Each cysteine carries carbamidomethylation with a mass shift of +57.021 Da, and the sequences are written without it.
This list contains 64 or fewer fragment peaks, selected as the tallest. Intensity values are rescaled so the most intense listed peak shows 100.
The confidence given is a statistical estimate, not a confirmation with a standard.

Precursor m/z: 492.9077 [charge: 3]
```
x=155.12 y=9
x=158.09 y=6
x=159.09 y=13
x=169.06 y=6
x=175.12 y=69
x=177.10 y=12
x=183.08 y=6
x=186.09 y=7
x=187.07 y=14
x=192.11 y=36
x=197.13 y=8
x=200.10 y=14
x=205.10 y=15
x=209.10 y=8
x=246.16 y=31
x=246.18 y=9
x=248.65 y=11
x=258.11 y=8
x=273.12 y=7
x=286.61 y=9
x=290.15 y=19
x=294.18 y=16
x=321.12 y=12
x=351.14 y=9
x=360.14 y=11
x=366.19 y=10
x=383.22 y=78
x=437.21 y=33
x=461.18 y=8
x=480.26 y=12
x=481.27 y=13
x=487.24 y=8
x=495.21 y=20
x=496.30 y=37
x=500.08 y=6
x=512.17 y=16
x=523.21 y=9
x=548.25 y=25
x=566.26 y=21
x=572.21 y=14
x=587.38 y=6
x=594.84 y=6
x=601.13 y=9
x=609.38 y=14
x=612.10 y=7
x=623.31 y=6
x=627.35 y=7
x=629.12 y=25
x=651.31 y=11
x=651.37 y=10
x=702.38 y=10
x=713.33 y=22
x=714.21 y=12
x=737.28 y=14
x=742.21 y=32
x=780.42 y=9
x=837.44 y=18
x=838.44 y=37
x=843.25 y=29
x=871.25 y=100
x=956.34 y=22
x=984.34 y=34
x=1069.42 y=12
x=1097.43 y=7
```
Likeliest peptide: KAQLGEIFEFDR, carrying an aluminium ion in place of three protons (+23.958 Da) at an undetermined site, weak, 40%
Neutral mass: 1475.701 Da
Marked peaks:
```
x=155.12 y=9 n/a
x=158.09 y=6 y1-NH3
x=159.09 y=13 n/a
x=169.06 y=6 n/a
x=175.12 y=69 y1
x=177.10 y=12 n/a
x=183.08 y=6 n/a
x=186.09 y=7 n/a
x=187.07 y=14 n/a
x=192.11 y=36 n/a
x=197.13 y=8 n/a
x=200.10 y=14 n/a
x=205.10 y=15 n/a
x=209.10 y=8 n/a
x=246.16 y=31 n/a
x=246.18 y=9 n/a
x=248.65 y=11 n/a
x=258.11 y=8 n/a
x=273.12 y=7 y2-NH3
x=286.61 y=9 y4-H2O²⁺
x=290.15 y=19 y2
x=294.18 y=16 n/a
x=321.12 y=12 n/a
x=351.14 y=9 n/a
x=360.14 y=11 y5-H2O²⁺
x=366.19 y=10 n/a
x=383.22 y=78 n/a
x=437.21 y=33 y3
x=461.18 y=8 n/a
x=480.26 y=12 n/a
x=481.27 y=13 n/a
x=487.24 y=8 n/a
x=495.21 y=20 n/a
x=496.30 y=37 n/a
x=500.08 y=6 n/a
x=512.17 y=16 n/a
x=523.21 y=9 n/a
x=548.25 y=25 n/a
x=566.26 y=21 y9-H2O²⁺
x=572.21 y=14 y4-H2O
x=587.38 y=6 n/a
x=594.84 y=6 n/a
x=601.13 y=9 n/a
x=609.38 y=14 n/a
x=612.10 y=7 n/a
x=623.31 y=6 n/a
x=627.35 y=7 b6
x=629.12 y=25 n/a
x=651.31 y=11 n/a
x=651.37 y=10 n/a
x=702.38 y=10 n/a
x=713.33 y=22 n/a
x=714.21 y=12 n/a
x=737.28 y=14 y5
x=742.21 y=32 n/a
x=780.42 y=9 n/a
x=837.44 y=18 n/a
x=838.44 y=37 n/a
x=843.25 y=29 n/a
x=871.25 y=100 n/a
x=956.34 y=22 n/a
x=984.34 y=34 n/a
x=1069.42 y=12 n/a
x=1097.43 y=7 n/a
```

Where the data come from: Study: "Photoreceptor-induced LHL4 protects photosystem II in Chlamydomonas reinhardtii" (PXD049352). Taxon: Chlamydomonas reinhardtii. Protease for the digest: trypsin. Data were collected on Orbitrap Exploris 480.